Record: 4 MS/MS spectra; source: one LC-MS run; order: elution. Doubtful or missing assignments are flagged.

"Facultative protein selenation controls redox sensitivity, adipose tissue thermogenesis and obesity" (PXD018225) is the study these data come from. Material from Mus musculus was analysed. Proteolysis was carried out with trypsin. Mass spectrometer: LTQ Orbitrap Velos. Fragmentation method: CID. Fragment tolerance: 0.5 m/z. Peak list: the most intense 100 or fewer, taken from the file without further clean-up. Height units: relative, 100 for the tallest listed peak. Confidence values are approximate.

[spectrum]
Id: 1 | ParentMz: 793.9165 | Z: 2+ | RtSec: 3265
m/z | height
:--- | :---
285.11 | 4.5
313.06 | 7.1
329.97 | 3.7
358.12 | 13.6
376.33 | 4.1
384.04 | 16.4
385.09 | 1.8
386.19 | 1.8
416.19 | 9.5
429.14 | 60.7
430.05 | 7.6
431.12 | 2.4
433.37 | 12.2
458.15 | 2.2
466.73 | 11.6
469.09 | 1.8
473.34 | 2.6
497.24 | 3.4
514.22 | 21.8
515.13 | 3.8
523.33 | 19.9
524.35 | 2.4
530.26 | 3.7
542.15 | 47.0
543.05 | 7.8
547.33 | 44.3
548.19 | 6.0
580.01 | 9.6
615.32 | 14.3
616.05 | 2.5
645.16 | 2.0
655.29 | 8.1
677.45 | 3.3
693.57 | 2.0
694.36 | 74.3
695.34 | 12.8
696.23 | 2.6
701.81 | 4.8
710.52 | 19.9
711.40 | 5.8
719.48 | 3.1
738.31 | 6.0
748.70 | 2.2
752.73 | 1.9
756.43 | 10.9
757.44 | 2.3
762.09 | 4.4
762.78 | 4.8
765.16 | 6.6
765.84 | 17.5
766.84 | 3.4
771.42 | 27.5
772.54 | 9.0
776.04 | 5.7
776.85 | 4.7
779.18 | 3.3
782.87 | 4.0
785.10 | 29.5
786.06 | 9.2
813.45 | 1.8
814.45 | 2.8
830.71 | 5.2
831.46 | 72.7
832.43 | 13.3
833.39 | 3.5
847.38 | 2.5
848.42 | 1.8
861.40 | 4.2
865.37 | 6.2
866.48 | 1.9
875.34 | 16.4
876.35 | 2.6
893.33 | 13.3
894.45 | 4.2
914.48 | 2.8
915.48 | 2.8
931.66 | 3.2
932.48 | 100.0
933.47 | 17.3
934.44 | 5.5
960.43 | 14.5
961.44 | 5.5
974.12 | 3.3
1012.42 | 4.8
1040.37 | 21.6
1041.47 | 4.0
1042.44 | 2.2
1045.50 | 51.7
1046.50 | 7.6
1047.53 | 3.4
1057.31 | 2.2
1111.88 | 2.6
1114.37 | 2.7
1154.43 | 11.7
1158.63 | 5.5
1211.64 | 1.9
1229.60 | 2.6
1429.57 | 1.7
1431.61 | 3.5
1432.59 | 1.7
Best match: C[Nethylmaleimide]EAIITHFNGK[TMT6plex]
Chance of being right: 0.99
Theoretical neutral mass: 1585.8126 Da
Bonds covered: 9 of 10
Measured neutral mass: 1585.818 Da
Residues the ladder does not order: C1-E2
Fragment matches: b2 358.12; y1 376.33; y2-NH3 or y5++ 416.19; b3 429.14; b3 iso1 430.05; y2 433.37; y6++ 466.73; a4 514.22; y7++ 523.33; y3-NH3 530.26; b4 542.15; b4 iso1 543.05; y3 547.33; y3 iso1 548.19; y8++ 580.01; y9++ 615.32; b5 655.29; y4 694.36; y4 iso1 695.34; b6-H2O 738.31; b6 756.43; b6 iso1 757.44; parent-H2O++ 785.10; y5-H2O 813.45; y5-NH3 814.45; y5 831.46; y5 iso1 832.43; a7 865.37; b7-H2O 875.34; b7-H2O iso1 876.35; b7 893.33; b7 iso1 894.45; y6-H2O 914.48; y6-NH3 915.48; y6 932.48; y6 iso1 933.47; a8 1012.42; b8 1040.37; b8 iso1 1041.47; y7 1045.50; y7 iso1 1046.50; b9 1154.43; y8 1158.63; y9 1229.60

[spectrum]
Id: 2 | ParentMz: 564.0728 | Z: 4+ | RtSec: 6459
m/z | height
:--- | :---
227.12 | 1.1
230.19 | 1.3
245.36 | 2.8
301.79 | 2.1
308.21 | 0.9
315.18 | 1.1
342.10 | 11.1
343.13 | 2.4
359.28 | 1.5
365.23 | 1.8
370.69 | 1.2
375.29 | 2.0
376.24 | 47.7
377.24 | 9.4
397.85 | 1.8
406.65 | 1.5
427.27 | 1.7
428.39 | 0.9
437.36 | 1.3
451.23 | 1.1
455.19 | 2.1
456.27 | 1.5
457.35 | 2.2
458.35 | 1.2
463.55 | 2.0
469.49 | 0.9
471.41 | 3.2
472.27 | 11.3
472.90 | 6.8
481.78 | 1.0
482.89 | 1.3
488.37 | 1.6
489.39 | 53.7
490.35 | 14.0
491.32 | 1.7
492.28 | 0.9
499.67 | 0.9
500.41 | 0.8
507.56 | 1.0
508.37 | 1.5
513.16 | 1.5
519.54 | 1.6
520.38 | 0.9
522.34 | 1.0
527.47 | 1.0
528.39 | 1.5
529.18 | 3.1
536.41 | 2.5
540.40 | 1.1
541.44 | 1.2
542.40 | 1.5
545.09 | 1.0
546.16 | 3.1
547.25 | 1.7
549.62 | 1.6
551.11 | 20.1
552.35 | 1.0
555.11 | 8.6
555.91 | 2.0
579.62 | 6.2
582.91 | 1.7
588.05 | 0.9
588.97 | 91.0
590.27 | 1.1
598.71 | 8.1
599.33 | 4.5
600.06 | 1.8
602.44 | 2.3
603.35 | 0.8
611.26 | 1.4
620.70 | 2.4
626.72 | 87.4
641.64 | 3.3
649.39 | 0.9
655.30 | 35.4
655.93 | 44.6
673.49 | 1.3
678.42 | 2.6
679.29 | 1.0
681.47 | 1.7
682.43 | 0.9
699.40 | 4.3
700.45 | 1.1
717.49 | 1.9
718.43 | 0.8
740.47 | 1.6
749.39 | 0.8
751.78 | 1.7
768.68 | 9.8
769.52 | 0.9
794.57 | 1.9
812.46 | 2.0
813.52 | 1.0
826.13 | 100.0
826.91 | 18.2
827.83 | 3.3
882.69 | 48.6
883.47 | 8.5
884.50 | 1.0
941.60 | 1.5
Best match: [TMT6plex]-LHLFPDEDIPEDILK[TMT6plex] picked at isotope +1
Chance of being right: 0.99
Theoretical neutral mass: 2251.2506 Da
Bonds covered: 6 of 14
Measured neutral mass: 2252.262 Da (M+1 peak)
Residues the ladder does not order: L1-D8, P10-E11
Fragment matches: y2++ 245.36; y3++ 301.79; y1 376.24; y1 iso1 377.24; y2-H2O 471.41; y6++ or y2-NH3 472.27; y2 489.39; y2 iso1 490.35; b8++ 598.71; y3 602.44; y3 iso1 603.35; b9++ 655.30; b11++ 768.68; b12++ 826.13; b13++ 882.69

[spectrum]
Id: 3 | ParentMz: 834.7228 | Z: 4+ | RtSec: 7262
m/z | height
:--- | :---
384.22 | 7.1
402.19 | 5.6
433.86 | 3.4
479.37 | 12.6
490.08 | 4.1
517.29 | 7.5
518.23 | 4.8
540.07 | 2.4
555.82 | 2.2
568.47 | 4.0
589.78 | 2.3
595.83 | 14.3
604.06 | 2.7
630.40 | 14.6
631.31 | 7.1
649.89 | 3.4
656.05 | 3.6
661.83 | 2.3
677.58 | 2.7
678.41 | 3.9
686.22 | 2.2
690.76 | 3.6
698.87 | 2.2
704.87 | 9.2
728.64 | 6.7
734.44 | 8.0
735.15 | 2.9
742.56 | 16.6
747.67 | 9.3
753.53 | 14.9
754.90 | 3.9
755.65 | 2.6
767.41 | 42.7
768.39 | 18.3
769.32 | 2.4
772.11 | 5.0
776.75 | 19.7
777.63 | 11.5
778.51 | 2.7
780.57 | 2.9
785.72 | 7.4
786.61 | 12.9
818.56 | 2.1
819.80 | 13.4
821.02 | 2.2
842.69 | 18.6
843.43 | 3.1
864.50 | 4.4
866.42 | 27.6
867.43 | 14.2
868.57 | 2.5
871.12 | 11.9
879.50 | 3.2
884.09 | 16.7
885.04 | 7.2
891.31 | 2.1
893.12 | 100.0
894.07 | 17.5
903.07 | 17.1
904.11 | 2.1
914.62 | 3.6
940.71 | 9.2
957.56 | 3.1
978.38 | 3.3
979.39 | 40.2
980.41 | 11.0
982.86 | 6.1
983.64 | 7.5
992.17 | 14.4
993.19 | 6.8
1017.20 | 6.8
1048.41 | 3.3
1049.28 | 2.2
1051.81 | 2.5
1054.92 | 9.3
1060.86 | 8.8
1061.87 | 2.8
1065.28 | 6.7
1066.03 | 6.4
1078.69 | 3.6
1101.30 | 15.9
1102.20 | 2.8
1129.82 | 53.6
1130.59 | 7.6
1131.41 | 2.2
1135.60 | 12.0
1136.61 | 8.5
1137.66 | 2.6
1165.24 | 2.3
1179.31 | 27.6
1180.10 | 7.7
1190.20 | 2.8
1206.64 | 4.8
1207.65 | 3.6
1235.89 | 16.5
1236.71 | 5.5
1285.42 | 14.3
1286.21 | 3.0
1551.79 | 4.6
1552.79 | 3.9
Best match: [TMT6plex]-ELQK[TMT6plex]PD[Dehydrated]GFQSLTPTFAGVLVHIDNLR
Chance of being right: 0.80
Could also be: another sequence or form (0.20)
Measured neutral mass: 3334.862 Da
Fragment matches: y3 402.19; b4++ 479.37; y4 517.29; y5 630.40; y5 iso1 631.31; b9++ 742.56; y6 767.41; y6 iso1 768.39; b11++ 842.69; y7 866.42; y7 iso1 867.43; b12++ 893.12; b21+++ 903.07; b4 957.56; y8 979.39; y8 iso1 980.41; b14++ 992.17; b25+++ 1054.92; y9 1078.69; b16++ 1101.30; b17++ 1129.82; y10 1135.60; y10 iso1 1136.61; b18++ 1179.31; y22++ 1190.20; y11 1206.64; y11 iso1 1207.65; b19++ 1235.89; b20++ 1285.42; y14 1551.79

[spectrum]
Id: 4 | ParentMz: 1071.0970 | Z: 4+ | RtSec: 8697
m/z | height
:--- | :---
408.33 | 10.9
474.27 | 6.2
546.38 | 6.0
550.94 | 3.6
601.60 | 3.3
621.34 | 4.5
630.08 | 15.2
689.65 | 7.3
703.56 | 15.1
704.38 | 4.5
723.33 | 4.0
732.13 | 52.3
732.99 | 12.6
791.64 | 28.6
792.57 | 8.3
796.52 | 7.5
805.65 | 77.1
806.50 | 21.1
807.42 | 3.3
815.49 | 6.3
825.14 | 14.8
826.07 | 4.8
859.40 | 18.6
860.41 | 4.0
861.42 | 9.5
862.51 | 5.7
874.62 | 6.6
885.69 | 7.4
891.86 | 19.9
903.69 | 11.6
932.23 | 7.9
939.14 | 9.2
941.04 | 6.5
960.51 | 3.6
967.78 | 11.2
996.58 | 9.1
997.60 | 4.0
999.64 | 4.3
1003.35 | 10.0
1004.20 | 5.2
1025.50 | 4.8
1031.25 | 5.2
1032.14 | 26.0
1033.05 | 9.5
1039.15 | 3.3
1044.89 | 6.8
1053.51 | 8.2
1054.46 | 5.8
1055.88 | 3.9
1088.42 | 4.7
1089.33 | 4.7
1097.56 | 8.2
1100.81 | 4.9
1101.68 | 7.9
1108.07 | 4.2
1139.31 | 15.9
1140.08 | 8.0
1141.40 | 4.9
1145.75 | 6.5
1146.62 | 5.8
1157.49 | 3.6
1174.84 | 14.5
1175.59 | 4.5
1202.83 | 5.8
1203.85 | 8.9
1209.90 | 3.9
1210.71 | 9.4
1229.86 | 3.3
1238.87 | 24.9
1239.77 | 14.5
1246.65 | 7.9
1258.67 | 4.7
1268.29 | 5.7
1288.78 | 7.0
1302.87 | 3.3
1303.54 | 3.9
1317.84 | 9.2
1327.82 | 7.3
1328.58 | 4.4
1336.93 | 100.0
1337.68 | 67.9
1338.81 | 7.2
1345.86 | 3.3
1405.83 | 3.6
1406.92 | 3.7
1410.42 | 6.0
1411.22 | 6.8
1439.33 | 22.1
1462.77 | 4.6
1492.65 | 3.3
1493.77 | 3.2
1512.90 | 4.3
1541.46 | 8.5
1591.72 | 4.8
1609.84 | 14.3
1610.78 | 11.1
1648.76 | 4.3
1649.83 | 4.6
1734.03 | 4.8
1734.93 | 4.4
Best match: [TMT6plex]-K[TMT6plex]LDALTTGFGFPVGAATLADEVGVD[Dehydrated]VAQHVAEDLGK[TMT6plex]
Chance of being right: 0.75
Could also be: another sequence or form (0.25)
Measured neutral mass: 4280.359 Da
Fragment matches: b3++ 408.33; y3 546.38; b8++ 630.08; b9++ 703.56; b10++ 732.13; b11++ 805.65; b3 815.49; y14++ 825.14; y24+++ 859.40; y6 861.42; y6 iso1 862.51; y25+++ 891.86; b13++ 903.69; y16++ 939.14; y7 960.51; b15++ 967.78; y17++ 996.58; b5 999.64; b16++ 1003.35; y18++ 1032.14; b17++ 1053.51; y8 1097.56; b6 1100.81; y20++ 1139.31; b19++ 1145.75; y21++ 1174.84; y23++ 1238.87; y25++ 1336.93; b23++ 1345.86; b9 1405.83; b9 iso1 1406.92; y26++ 1410.42; b10 1462.77; y12 1492.65; y12 iso1 1493.77; b11 1609.84; b11 iso1 1610.78; y14 1648.76; y14 iso1 1649.83; y33++ 1734.03